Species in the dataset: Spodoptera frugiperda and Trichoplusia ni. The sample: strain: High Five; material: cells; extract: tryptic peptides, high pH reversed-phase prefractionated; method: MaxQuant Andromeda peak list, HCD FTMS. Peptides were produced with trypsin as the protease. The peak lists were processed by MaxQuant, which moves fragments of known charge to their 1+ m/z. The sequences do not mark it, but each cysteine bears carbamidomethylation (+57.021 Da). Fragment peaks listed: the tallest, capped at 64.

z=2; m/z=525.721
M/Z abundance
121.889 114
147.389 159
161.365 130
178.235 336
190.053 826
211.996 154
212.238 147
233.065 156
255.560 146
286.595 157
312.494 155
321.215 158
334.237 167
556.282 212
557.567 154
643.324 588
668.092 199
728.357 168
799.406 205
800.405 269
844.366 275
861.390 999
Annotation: 190.05 = b1; 844.37 = y8-NH3; 861.39 = y8
What it could be:
* [Acetyl]-M[Oxidation]CGSSHSVK (confidence 0.60)
* other (confidence 0.40)
Precursor neutral mass: 1049.427 Da